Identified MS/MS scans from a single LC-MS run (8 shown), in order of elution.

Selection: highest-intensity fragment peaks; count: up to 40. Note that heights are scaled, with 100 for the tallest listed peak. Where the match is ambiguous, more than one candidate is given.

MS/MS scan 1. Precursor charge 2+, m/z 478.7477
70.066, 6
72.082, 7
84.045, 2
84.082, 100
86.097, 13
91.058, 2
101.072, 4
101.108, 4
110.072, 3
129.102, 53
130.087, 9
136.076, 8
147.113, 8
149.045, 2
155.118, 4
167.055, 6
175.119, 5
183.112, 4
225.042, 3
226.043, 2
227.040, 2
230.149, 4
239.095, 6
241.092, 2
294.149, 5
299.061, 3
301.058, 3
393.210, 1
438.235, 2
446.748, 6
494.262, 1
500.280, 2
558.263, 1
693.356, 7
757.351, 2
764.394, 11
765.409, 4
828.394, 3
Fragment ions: y1 +K at 147.113, y2 +M(ox) at 294.149, y4 +TY at 558.263, y6 +AQ at 757.351, y7 +A at 828.394, b5 at 500.280, y1-H2O at 129.102, y1-NH3 at 130.087, y2-CH4SO at 230.149, y4-CH4SO at 494.262, y6-CH4SO at 693.356, y7-CH4SO at 764.394, b2-NH3 at 183.112, a1 at 101.108, p-CH4SO++ at 446.748, imm(Q-NH3) at 84.045, imm(K-NH3) at 84.082, imm(Q) at 101.072, imm(Y) at 136.076
First choice: KAAQTYM(ox)K
Match probability: 90%
Modified residues: oxidation on M7
Source protein: Glyceraldehyde-3-phosphate dehydrogenase (LMXM_29_2980, E9B170)
Species: Leishmania mexicana

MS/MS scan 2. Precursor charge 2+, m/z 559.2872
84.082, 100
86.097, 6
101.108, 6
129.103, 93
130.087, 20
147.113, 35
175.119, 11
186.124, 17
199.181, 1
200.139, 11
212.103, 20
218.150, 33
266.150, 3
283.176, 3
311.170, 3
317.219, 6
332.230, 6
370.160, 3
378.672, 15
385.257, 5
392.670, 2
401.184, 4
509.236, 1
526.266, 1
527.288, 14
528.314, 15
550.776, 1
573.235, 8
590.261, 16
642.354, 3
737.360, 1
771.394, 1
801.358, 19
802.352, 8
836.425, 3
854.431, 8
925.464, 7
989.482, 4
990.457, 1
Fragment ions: y1 +K at 147.113, y2 +A at 218.150, y3 +V at 317.219, y5 +PN at 528.314, y6 +N at 642.354, y7 +E at 771.394, y9 +AM(ox) at 989.482, b2 +KA at 200.139, b5 +M(ox)EN at 590.261, b7 +PN at 801.358, b7++ at 401.184, y1-H2O at 129.103, y1-NH3 at 130.087, b3-CH4SO at 283.176, b5-CH4SO at 526.266, b5-NH3 at 573.235, b7-CH4SO at 737.360, b7-NH3++ at 392.670, b8-CH4SO at 836.425, a1 at 101.108, p-CH4SO++ at 527.288, p-NH3++ at 550.776, int. PNV at 311.170, imm(K-NH3) at 84.082
First choice: KAM(ox)ENPNVAK
Match probability: 99%
Modified residues: oxidation on M3

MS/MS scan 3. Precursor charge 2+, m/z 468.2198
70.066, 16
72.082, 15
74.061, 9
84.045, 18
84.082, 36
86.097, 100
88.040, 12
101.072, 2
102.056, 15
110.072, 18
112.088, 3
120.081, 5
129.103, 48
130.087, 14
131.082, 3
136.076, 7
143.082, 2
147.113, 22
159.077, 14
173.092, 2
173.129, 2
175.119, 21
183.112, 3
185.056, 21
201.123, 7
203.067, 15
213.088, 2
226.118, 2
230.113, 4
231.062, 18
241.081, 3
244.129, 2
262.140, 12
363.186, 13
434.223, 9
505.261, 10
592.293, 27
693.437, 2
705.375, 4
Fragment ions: y1 +K at 147.113, y2 +D at 262.140, y3 +T at 363.186, y4 +A at 434.223, y5 +A at 505.261, y6 +S at 592.293, y7 +L at 705.375, b2 +DD at 231.062, y1-H2O at 129.103, y1-NH3 at 130.087, y2-H2O at 244.129, a1 at 88.040, a2 at 203.067, int. SA-CO at 131.082, int. AA at 143.082, int. SA at 159.077, int. AT at 173.092, int. LS-CO at 173.129, int. LS-H2O at 183.112, int. LS at 201.123, int. SAA at 230.113, imm(T) at 74.061, imm(K-NH3) at 84.082, imm(L/I) at 86.097
First choice: DDLSAATDK
Match probability: 99%
Modified residues: none

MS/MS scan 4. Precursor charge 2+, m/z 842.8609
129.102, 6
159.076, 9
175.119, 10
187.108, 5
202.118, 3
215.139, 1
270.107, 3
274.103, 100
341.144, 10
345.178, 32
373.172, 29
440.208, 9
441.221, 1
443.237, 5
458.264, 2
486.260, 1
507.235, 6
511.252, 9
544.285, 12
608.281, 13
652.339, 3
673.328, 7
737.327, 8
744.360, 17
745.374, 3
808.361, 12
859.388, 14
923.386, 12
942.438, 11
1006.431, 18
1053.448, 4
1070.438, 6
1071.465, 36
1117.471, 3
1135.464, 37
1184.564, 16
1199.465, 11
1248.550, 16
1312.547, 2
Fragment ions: y1 +R at 175.119, y4 +GQM(ox) at 507.235, y5 +T at 608.281, y6 +E at 737.327, y7 +A at 808.361, y8 +D at 923.386, y10 +EM(ox) at 1199.465, y11 +I at 1312.547, b2 +TG at 159.076, b3 +D at 274.103, b4 +V at 373.172, b5 +I at 486.260, y4-CH4SO at 443.237, y5-CH4SO at 544.285, y6-CH4SO at 673.328, y7-CH4SO at 744.360, y8-CH4SO at 859.388, y9-CH4SO at 1006.431, y10-CH4SO at 1135.464, y11-CH4SO at 1248.550, a4 at 345.178, a5 at 458.264
First choice: TGDVIEM(ox)DAETGQM(ox)R
Match probability: 99%
Modified residues: oxidation on M7 and oxidation on M14
Source protein: Fatty acyl CoA syntetase 1 (LMXM_01_0470, E9AJD4)
Species: Leishmania mexicana

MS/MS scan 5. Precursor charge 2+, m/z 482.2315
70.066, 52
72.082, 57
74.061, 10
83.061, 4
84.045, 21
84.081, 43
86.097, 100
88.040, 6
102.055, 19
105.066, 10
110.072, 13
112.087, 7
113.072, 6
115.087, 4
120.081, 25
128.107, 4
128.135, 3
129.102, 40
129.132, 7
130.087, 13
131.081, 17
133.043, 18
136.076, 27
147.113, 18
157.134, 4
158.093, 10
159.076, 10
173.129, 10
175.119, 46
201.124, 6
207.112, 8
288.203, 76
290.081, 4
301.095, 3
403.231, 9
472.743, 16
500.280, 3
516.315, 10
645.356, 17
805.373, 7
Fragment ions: y1 +R at 175.119, y2 +I at 288.203, y3 +D at 403.231, y4 +I at 516.315, y5 +E at 645.356, b2 +AS at 159.076, y1-NH3 at 158.093, b3-H2O at 301.095, a2 at 131.081, int. C(cam)E at 290.081, imm(E-H2O) at 84.045, imm(L/I) at 86.097, imm(D) at 88.040, imm(E) at 102.055, imm(R-NH3) at 112.087, imm(C(cam)) at 133.043
First choice: ASC(cam)EIDIR
Match probability: 99%
Modified residues: carbamidomethylation on C3
Source protein: Importin beta-1 subunit (LMXM_33_0490, E9B4L7)
Species: Leishmania mexicana

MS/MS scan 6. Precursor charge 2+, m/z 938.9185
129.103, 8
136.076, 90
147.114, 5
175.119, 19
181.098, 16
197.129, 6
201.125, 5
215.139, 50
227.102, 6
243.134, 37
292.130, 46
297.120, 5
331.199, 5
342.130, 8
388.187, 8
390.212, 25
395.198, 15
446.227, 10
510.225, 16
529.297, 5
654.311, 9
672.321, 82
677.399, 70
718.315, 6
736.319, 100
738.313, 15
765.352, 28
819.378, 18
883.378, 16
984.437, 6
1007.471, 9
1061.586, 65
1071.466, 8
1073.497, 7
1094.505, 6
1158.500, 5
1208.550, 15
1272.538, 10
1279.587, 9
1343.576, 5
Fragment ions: y1 +K at 147.114, y3 +M(ox)T at 395.198, y4 +D at 510.225, y6 +PE at 736.319, y7 +F at 883.378, y8 +T at 984.437, y9 +S at 1071.466, y10 +S at 1158.500, y11 +N at 1272.538, y12 +A at 1343.576, b2 +EL at 243.134, y1-H2O at 129.103, y3-CH4SO at 331.199, y4-CH4SO at 446.227, y6-CH4SO at 672.321, y6-H2O at 718.315, y9-CH4SO at 1007.471, y10-CH4SO at 1094.505, y11-CH4SO at 1208.550, y12-CH4SO at 1279.587, b3-H2O at 388.187, a2 at 215.139, int. PE at 227.102, int. YQ at 292.130, int. PED at 342.130, imm(Y) at 136.076
First choice: ELYQANSSTFPEDM(ox)TK
Match probability: 99%
Modified residues: oxidation on M14
Source protein: leucine--tRNA ligase (LMXM_13_1100, E9APD4)
Species: Leishmania mexicana

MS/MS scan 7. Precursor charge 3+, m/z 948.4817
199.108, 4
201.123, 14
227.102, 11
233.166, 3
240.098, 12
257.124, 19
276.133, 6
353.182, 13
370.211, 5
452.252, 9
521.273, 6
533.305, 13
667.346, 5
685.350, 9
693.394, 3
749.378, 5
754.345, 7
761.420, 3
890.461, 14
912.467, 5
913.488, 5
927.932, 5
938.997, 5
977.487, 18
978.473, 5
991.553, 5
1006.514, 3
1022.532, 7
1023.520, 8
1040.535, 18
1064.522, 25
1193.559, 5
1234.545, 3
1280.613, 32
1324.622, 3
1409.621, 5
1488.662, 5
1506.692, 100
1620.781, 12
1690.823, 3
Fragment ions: y5 at 533.305, y7 +EV at 761.420, y8 +E at 890.461, y9 +S at 977.487, y10 +S at 1064.522, y11 +E at 1193.559, y12 +S at 1280.613, y13 +E at 1409.621, y14 +P at 1506.692, y16 +AL at 1690.823, b2 +QQ at 257.124, b3 +L at 370.211, b6 +VES at 685.350, b8 +VQ at 912.467, b9 +Q at 1040.535, y14-H2O at 1488.662, b2-NH3 at 240.098, b3-NH3 at 353.182, b4-NH3 at 452.252, b6-H2O at 667.346, b9-H2O at 1022.532, b9-NH3 at 1023.520, int. PE-CO at 199.108, int. TV at 201.123, int. PE at 227.102
First choice: QQLVESVQQIALPESESSEEVSATVR
Match probability: 99%
Modified residues: none
Source protein: Clathrin heavy chain (LMXM_36_1630, E9AST4)
Species: Leishmania mexicana

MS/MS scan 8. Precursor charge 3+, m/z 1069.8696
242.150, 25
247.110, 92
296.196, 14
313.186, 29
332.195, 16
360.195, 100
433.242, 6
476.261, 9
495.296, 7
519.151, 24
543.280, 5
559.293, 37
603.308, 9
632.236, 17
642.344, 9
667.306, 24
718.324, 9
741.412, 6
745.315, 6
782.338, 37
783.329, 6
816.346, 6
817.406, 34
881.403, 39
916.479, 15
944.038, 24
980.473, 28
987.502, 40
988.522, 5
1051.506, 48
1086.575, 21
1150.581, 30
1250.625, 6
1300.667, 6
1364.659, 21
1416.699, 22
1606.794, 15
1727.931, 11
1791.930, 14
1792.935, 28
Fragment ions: y3 +NAK at 332.195, y4 +T at 433.242, y6 +M(ox)S at 667.306, y7 +D at 782.338, y8 +V at 881.403, y9 +V at 980.473, y10 +A at 1051.506, y11 +V at 1150.581, y13 +DV at 1364.659, y15 +EI at 1606.794, y17 +GK at 1791.930, b2 +M(ox)V at 247.110, b3 +L at 360.195, b5 +QA at 559.293, b12 at 1416.699, y6-CH4SO at 603.308, y8-CH4SO at 817.406, y9-CH4SO at 916.479, y11-CH4SO at 1086.575, y17-CH4SO at 1727.931, b3-CH4SO at 296.196, b5-CH4SO at 495.296, int. LQ at 242.150, int. LQA at 313.186, int. C(cam)DQD at 519.151, y17 isotope at 1792.935
First choice: M(ox)VLQAIC(cam)DQDLIGKEIDVVAVVDM(ox)STNAK
Match probability: 99%
Modified residues: oxidation on M1, carbamidomethylation on C7 and oxidation on M24
Source protein: Glyceraldehyde-3-phosphate dehydrogenase (LMXM_29_2980, E9B170)
Species: Leishmania mexicana

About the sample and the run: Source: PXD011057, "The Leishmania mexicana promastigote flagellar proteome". Sampled organism(s): Leishmania mexicana MHOM/GT/2001/U1103. Conditions of this sample: run type: fraction series; time: promastigote stage; material: deflagellated cell bodies; extract: detergent-soluble (1% octylglucoside supernatant); fraction: gel slice 3. Digestion enzyme: trypsin. The instrument used was Q Exactive.